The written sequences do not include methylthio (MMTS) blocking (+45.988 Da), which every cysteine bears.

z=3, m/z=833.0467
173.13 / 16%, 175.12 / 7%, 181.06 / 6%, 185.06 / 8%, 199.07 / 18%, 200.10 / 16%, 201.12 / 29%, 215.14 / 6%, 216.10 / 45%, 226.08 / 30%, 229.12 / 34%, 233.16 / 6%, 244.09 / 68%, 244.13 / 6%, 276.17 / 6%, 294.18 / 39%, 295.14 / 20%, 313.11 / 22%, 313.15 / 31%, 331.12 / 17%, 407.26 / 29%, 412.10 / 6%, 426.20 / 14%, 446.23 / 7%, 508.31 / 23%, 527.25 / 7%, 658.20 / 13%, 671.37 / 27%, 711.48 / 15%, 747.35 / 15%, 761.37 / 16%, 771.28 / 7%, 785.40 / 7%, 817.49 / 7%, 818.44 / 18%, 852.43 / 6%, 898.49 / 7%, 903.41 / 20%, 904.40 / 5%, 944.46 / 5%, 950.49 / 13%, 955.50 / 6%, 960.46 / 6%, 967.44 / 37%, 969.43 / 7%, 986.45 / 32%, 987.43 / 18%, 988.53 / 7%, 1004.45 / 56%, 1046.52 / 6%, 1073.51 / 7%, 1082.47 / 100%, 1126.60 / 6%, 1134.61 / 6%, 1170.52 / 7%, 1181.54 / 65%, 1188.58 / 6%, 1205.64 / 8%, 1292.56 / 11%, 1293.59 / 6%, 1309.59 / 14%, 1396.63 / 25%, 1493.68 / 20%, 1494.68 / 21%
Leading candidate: NESLDKSETPSQVDCFYTLFK [near certain, 99%]
Mods: only the fixed ones
Theoretical neutral mass: 2496.1189 Da
Intensity explained: 80%
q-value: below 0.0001
Measured neutral mass: 2496.118 Da
Order taken from the database: N1-E2, L4-E8, F20-K21
Explained peaks: y(8) 1082.47; b(2) 244.09; y(9) 1181.54; b(9) 1004.45; a(2) 216.10; y(2) 294.18; y(7) 967.44; internal LD 229.12; b(9)-H2O 986.45; internal PSQ 313.15; b(2)-H2O 226.08; y(3) 407.26; internal SL 201.12; y(5) 671.37; y(11) 1396.63; y(4) 508.31; b(3)-H2O 313.11; y(12) isotope 1494.68; y(12) 1493.68; internal PSQ-H2O 295.14; b(8) 903.41; b(9)-NH3 987.43; y(6) 818.44; b(3) 331.12; internal SL-CO 173.13; y(12)++ 747.35; b(4)-H2O 426.20; y(10) 1309.59; y(10)-NH3 1292.56; internal PSQVD 527.25; b(11)-H2O 1170.52; internal KSET 446.23; internal TL 215.14; y(2)-H2O 276.17; internal DK 244.13; internal DCF 412.10

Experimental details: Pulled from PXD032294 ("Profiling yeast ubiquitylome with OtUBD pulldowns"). Material from Saccharomyces cerevisiae was analysed. The sample: material: whole cell lysate, affinity pulldown eluate; medium: YPD; time: mid-exponential phase. Digested with trypsin. Which instrument? Q Exactive.